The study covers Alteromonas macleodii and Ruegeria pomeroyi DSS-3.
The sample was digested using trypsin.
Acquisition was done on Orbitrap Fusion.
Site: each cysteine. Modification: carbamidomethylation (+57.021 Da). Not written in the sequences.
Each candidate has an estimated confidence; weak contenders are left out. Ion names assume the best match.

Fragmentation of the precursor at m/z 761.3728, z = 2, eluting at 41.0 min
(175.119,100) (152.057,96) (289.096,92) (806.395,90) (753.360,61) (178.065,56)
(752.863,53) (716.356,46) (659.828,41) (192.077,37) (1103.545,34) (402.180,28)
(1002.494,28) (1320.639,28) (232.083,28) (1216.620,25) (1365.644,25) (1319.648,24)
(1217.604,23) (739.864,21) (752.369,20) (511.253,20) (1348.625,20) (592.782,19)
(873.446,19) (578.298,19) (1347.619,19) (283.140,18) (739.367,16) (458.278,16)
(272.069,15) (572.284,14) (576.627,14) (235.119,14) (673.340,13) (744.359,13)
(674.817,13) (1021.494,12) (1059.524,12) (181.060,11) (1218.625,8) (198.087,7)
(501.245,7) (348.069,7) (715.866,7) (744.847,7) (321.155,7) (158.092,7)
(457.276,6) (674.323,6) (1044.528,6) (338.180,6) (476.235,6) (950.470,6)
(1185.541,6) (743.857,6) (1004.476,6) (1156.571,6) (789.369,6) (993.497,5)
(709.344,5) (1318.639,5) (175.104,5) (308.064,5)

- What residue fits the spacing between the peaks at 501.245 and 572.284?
  The gap amounts to 71.039; the matching residue is alanine (A) at residue mass 71.037.

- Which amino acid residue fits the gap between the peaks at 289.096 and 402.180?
  The observed gap, 113.084, agrees with the residue mass of leucine or isoleucine (L/I), 113.084.

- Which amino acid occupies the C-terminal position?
  R = arginine.

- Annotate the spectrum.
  {"y1 +R": 175.119, "y2 +Y": 338.180, "y3 +Y": 501.245, "y4 +A": 572.284, "y5 +H": 709.344, "y6 +P": 806.395, "b2 +CQ": 289.096, "b3 +L": 402.180, "b6 +TGR": 716.356, "b8 +PH": 950.470, "b9 +A": 1021.494, "b9^2+": 511.253, "b10^2+ +Y": 592.782, "b11 +Y": 1347.619, "b11^2+": 674.323, "y1-NH3": 158.092, "y2-NH3": 321.155, "y6-NH3": 789.369, "y8-NH3": 1002.494, "y9-NH3": 1103.545, "y10-NH3": 1216.620, "b2-NH3": 272.069, "b9-NH3": 1004.476, "precursor-H2O^2+": 752.369, "precursor-NH3^2+": 752.863, "int. PH": 235.119, "precursor-NH3^2+ isotope": 753.360, "b11 isotope": 1348.625}

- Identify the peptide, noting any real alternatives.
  {"CQLTGRPHAYYR": "99%"}

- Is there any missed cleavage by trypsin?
  It has none.

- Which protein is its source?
  Small ribosomal subunit protein uS14 (rpsN, Q5LW45, Ruegeria pomeroyi), residues 64 to 75.

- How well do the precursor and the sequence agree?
  Theory gives m/z 761.3726; the error is then +0.3 ppm.